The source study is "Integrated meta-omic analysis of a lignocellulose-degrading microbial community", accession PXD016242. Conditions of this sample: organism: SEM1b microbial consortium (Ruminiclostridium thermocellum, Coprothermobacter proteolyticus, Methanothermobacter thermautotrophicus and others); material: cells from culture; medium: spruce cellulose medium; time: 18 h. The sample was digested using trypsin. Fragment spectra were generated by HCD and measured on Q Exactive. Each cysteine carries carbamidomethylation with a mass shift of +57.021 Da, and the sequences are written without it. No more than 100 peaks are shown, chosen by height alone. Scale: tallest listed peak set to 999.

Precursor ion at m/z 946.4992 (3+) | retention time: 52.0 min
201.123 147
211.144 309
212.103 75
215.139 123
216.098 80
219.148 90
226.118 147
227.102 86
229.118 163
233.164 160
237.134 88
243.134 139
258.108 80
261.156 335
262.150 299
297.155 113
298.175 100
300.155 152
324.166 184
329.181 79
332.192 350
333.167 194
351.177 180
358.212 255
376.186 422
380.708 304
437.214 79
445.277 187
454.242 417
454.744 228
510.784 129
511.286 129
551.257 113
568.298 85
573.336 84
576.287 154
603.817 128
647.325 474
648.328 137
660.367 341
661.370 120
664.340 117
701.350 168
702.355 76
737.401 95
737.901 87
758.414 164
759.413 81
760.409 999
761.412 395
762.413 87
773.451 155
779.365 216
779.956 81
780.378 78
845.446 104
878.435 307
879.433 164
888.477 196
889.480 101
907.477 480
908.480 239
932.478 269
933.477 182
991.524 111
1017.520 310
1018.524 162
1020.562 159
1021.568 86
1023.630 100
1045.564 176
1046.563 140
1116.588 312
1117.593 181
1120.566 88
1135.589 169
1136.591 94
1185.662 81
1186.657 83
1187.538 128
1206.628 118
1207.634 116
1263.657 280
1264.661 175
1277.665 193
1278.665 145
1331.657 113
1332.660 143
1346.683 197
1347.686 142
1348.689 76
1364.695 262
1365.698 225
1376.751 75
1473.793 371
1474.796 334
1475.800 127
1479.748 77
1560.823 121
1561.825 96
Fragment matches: 261.156 is y2, 332.192 is y3, 445.277 is y4, 573.336 is y5, 660.367 is y6, 773.451 is y7, 888.477 is y8, 1017.520 is y9, 1116.588 is y10, 1263.657 is y11, 1376.751 is y12, 1473.793 is y13, 737.401 is y13^2, 1560.823 is y14, 237.134 is b2, 351.177 is b3, 576.287 is b5, 647.325 is b6, 324.166 is b6^2, 760.409 is b7, 380.708 is b7^2, 907.477 is b8, 454.242 is b8^2, 1020.562 is b9, 510.784 is b9^2, 1135.589 is b10, 568.298 is b10^2, 1206.628 is b11, 603.817 is b11^2, 1277.665 is b12, 1364.695 is b13, 333.167 is b3-18, 1346.683 is b13-18, 201.123 is internal IS, 211.144 is internal PL, 212.103 is internal NP, 216.098 is internal SQ, 226.118 is internal PQ, 229.118 is internal ID, 258.108 is internal DAA, 297.155 is internal PQA, 298.175 is internal SPL, 300.155 is internal IDA, 329.181 is internal ISQ, 358.212 is internal PLF, 376.186 is internal FID, 701.350 is internal PLFVED, 454.744 is b8^2 13C, 511.286 is b9^2 13C, 648.328 is b6 13C, 661.370 is y6 13C, 702.355 is internal PLFVED 13C, 737.901 is y13^2 13C, 761.412 is b7 13C, 762.413 is b7 13C2, 889.480 is y8 13C, 908.480 is b8 13C, 1018.524 is y9 13C, 1021.568 is b9 13C, 1117.593 is y10 13C, 1136.591 is b10 13C, 1207.634 is b11 13C, 1264.661 is y11 13C, 1278.665 is b12 13C, 1347.686 is b13-18 13C, 1348.689 is b13-18 13C2, 1365.698 is b13 13C, 1474.796 is y13 13C, 1475.800 is y13 13C2, 1561.825 is y14 13C
Assignment: HVNPQAIFIDAASPLFVEDISQIANK (99%)
Formula: C129H201N33O39
Calculated monoisotopic mass: 2836.4759 Da
Error: -0.1 ppm
Explained intensity: 77%
Bonds covered: 22 of 25
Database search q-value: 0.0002